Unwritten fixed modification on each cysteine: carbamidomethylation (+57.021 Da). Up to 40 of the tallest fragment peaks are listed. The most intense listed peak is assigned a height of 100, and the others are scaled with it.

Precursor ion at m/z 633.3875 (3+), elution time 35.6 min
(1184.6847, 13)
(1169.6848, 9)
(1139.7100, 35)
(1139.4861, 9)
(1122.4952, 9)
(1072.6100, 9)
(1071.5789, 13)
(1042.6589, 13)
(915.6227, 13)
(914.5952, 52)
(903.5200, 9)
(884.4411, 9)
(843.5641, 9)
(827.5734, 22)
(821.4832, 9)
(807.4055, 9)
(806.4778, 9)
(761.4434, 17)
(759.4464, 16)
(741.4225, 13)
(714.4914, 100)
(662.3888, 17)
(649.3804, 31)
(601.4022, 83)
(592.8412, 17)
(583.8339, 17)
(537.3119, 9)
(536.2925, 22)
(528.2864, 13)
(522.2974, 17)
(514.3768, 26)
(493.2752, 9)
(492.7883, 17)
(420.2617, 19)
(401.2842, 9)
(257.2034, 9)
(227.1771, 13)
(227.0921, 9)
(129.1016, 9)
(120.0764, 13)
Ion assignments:
* 401.2842 = y3
* 514.3768 = y4
* 601.4022 = y5
* 714.4914 = y6
* 827.5734 = y7
* 914.5952 = y8
* 1042.6589 = y9
* 1139.7100 = y10
* 821.4832 = y14^2
* 129.1016 = b2^2
* 420.2617 = b3
* 759.4464 = b6
* 492.7883 = b8^2
* 1071.5789 = b9
* 536.2925 = b9^2
* 1184.6847 = b10
* 592.8412 = b10^2
* 649.3804 = b11^2
* 741.4225 = b6-H2O
* 583.8339 = b10-H2O^2
* 227.1771 = II internal
Candidate peptides:
1. KKYPELPQSIISLLLR - very strong, 99%
Formula: C89H152N22O23; Calculated mass: 1897.1401 Da; Mass error: +0.3 ppm; Cleavages seen: 10 of 15; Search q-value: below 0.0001; Precursor neutral mass: 1897.141 Da; Order not shown by the fragments: P4-L6, L14-R16

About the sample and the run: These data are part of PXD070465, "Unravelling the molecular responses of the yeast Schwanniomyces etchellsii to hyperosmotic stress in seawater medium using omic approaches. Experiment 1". Sample conditions: organism: Schwanniomyces etchellsii; strain: CECT 11406; material: yeast cells. The digesting enzyme was trypsin. The peptides were measured on TripleTOF 6600+.